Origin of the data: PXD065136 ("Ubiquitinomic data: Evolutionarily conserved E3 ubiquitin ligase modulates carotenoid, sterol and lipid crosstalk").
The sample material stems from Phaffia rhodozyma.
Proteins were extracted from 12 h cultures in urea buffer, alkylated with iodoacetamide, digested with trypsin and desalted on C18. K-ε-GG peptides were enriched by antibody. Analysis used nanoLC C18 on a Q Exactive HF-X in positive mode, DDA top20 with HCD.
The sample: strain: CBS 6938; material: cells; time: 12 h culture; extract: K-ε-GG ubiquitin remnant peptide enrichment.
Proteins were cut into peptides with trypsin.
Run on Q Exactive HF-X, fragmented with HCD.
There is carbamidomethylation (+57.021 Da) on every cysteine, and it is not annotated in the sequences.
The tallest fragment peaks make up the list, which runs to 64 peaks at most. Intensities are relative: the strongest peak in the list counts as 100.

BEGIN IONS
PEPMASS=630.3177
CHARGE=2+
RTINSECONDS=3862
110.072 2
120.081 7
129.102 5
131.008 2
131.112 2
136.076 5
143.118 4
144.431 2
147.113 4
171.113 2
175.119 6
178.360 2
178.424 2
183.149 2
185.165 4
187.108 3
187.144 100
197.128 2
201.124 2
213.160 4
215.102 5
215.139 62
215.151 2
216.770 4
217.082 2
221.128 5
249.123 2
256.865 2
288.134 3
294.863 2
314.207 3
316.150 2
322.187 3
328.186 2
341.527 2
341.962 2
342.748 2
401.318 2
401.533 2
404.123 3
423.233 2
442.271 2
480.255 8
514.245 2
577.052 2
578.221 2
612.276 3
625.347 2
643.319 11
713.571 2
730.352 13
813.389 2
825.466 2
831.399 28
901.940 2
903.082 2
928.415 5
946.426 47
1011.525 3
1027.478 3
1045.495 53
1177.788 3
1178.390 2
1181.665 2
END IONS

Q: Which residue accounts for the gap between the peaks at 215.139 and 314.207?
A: The match is valine (V): gap 99.068, residue mass 99.068.

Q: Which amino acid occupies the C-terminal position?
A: Arginine (R)

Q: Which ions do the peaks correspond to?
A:
| m/z | ion |
|---|---|
| 175.119 | y_1 |
| 322.187 | y_2 |
| 423.233 | y_3 |
| 480.255 | y_4 |
| 643.319 | y_5 |
| 730.352 | y_6 |
| 831.399 | y_7 |
| 946.426 | y_8 |
| 1045.495 | y_9 |
| 215.139 | b_2 |
| 314.207 | b_3 |
| 813.389 | y_7-H2O |
| 928.415 | y_8-H2O |
| 1027.478 | y_9-H2O |
| 514.245 | y_9-H2O²⁺ |
| 197.128 | b_2-H2O |
| 187.144 | a_2 |
| 185.165 | internal LV-CO |
| 187.108 | internal VD-CO |
| 213.160 | internal LV |
| 215.102 | internal VD |
| 217.082 | internal DT |
| 221.128 | internal TF-CO |
| 249.123 | internal TF |
| 316.150 | internal VDT |
| 328.186 | internal LVD |
| 120.081 | Imm-F |
| 136.076 | Imm-Y |

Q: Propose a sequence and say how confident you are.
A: TLVDTSYGTFR
Assignment confidence: 0.99

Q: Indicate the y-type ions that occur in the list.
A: y1, y2, y3, y4, y5, y6, y7, y8 and y9.

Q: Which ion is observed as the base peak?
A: The peak at m/z 187.144 is a_2: the first 2 residues (TL), charge 1+, minus CO.